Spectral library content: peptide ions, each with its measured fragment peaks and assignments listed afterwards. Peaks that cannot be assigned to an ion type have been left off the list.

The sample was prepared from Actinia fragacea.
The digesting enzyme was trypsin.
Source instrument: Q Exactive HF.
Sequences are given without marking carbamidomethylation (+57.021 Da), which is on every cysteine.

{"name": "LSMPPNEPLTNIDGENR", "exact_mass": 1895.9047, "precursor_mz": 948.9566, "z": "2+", "peaks": {"104.053": [79, "immonium M"], "175.118": [24, "y_1"], "201.123": [18, "b_2"], "289.161": [36, "y_2"], "309.155": [31, "int. PPN"], "314.153": [24, "b_3-H2O"], "341.145": [31, "int. PNE"], "438.197": [103, "int. PPNE"], "475.225": [140, "y_4"], "564.782": [16, "y_10^2+"], "590.250": [34, "y_5"], "703.330": [17, "y_6"], "734.853": [61, "y_13^2+"], "769.349": [22, "b_7"], "774.374": [26, "y_14-H2O^2+"], "774.871": [62, "y_14-NH3^2+"], "783.379": [999, "y_14^2+"], "817.375": [33, "y_7"], "848.898": [19, "y_15^2+"], "849.399": [26, "y_15^2+ iso1"], "918.420": [29, "y_8"], "1031.511": [15, "y_9"], "1128.564": [293, "y_10"], "1257.599": [34, "y_11"], "1371.645": [23, "y_12"], "1451.678": [15, "y_13-NH3"], "1468.698": [125, "y_13"], "1565.758": [48, "y_14"]}}
Conf.: high, 99%

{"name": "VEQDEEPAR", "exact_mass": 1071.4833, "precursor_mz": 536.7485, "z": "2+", "peaks": {"101.071": [209, "immonium Q"], "102.055": [270, "immonium E"], "175.118": [188, "y_1"], "201.122": [666, "a_2"], "229.118": [183, "b_2"], "326.179": [181, "y_3-NH3"], "343.206": [787, "y_3"], "413.686": [161, "y_7-H2O^2+"], "472.249": [999, "y_4"], "583.281": [128, "y_5-H2O"], "601.291": [415, "y_5"], "716.316": [590, "y_6"], "826.365": [193, "y_7-H2O"], "844.376": [671, "y_7"], "973.418": [270, "y_8"]}}
Conf.: high, 99%

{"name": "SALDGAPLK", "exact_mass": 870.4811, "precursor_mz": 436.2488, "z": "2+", "peaks": {"129.102": [836, "y_1-H2O"], "130.086": [280, "y_1-NH3"], "131.081": [999, "a_2"], "147.112": [702, "y_1"], "159.076": [576, "b_2"], "357.248": [850, "y_3"], "485.302": [367, "y_5"], "600.332": [718, "y_6"], "713.416": [516, "y_7"]}}
Conf.: high, 99%